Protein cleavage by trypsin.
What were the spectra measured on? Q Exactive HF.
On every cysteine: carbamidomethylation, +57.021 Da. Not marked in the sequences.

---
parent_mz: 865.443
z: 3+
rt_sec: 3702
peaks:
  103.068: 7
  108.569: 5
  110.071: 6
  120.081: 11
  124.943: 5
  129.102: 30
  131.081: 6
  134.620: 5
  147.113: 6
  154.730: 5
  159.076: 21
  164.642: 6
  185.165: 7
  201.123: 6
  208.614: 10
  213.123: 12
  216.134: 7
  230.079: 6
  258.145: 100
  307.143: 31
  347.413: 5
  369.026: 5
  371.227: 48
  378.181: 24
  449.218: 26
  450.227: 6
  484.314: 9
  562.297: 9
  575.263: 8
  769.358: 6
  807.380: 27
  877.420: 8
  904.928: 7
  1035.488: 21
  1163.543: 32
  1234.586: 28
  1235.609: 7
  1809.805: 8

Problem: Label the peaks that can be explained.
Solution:
147.11 → y1
307.14 → y2
378.18 → y3
449.22 → y4
562.30 → y5
807.38 → y7
1035.49 → y9
1163.54 → y11
1234.59 → y12
904.93 → y17^2
159.08 → b2
258.15 → b3
371.23 → b4
484.31 → b5
129.10 → y1-H2O
131.08 → a2
201.12 → internal-IS
216.13 → internal-SK
575.26 → internal-PGCFI
120.08 → immonium F

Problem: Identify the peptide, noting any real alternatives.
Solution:
  SAVLISSKPGCFIAGADINMLAACK [near certain]

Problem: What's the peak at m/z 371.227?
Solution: That's b4 at m/z 371.227, in other words the first 4 residues (SAVL), charge 1+.

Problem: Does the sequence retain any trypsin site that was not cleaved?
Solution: No missed sites.

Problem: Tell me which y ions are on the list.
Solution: y1, y2, y3, y4, y5, y7, y9, y11, y12 and y17.